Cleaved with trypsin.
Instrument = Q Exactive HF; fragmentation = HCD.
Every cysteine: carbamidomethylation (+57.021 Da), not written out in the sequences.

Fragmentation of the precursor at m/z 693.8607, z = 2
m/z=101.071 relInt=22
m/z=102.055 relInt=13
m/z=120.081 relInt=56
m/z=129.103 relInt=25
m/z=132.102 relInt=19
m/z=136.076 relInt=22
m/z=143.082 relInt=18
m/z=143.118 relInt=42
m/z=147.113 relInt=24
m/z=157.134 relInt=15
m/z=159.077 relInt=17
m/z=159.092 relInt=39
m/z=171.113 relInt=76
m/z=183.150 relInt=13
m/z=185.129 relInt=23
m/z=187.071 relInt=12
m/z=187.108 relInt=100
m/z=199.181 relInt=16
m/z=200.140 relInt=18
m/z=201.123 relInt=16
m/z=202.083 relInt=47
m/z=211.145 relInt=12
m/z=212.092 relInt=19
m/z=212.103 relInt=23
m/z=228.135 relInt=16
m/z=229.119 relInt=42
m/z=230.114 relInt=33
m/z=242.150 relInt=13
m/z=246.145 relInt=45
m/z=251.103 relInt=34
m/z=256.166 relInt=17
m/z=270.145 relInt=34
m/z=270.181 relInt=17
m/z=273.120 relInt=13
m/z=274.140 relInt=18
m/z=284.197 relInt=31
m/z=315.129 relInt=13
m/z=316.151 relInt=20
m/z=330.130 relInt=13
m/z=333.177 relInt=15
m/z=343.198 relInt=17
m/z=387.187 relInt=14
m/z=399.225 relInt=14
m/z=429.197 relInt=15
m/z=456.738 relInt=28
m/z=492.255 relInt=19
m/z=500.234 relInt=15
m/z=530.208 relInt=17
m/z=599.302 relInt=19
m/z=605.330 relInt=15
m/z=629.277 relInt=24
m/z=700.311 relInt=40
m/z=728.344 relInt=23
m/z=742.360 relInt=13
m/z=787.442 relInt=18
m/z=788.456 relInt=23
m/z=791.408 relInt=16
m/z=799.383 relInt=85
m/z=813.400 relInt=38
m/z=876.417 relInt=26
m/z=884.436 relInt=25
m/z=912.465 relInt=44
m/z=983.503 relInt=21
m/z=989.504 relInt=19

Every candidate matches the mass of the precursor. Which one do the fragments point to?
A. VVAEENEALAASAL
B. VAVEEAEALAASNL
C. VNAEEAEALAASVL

VAVEEAEALAASNL, candidate B. Compare the matched b and y ions: 3 for A, 11 for B and 1 for C.

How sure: confident
Fragment ions: y1 +L at 132.10; y2 +N at 246.15; y3 +S at 333.18; b2 +VA at 171.11; b3 +V at 270.18; b4 +E at 399.23; b6 +EA at 599.30; b7 +E at 728.34; b8 +A at 799.38; b9 +L at 912.47; b10 +A at 983.50; y2-H2O at 228.14; y2-NH3 at 229.12; y3-NH3 at 316.15; y4-NH3 at 387.19; a2 at 143.12; internal AAS-H2O at 212.10; internal AAS at 230.11; internal ALA at 256.17; internal ASN at 273.12; internal EEA at 330.13; internal LAAS at 343.20; internal AVEE at 429.20; imm(E) at 102.06